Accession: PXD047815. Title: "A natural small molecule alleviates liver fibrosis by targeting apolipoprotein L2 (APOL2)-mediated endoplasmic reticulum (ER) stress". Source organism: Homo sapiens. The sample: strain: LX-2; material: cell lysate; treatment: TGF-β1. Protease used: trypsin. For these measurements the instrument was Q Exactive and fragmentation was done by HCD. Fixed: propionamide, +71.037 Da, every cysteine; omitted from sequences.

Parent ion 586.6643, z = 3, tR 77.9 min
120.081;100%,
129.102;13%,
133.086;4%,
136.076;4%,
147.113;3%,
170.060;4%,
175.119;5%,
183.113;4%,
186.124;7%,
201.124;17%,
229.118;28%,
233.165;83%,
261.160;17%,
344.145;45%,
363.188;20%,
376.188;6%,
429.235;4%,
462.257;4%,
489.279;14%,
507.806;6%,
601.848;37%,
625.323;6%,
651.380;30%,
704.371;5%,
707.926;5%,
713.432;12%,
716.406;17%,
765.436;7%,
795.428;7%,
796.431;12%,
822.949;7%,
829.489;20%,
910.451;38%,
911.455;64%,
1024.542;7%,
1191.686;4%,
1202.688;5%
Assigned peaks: 344.145 b3, 601.848 y11++, 651.380 y12++, 229.118 b2, 829.489 y7, 716.406 y6, 201.124 a2, 489.279 y4, 765.436 y14++, 822.949 y15++, 625.323 b6-H2O, 507.806 y9++, 707.926 y13++, 1202.688 y11, 175.119 y1
Call: LDDLVSTGKLNLSQVR (near certain, 99%)
Modifications: none; Error: +1.6 ppm; Explained intensity: 37%; Bond coverage: 10 of 15; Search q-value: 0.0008; Protein match: ATP-dependent RNA helicase DDX1 (DDX1, Q92499); Location: 350-365; Organism: Homo sapiens; Observed mass: 1756.971 Da; Stretches of unproven order: S6-T7, G8-K9, N11-L12, S13-V15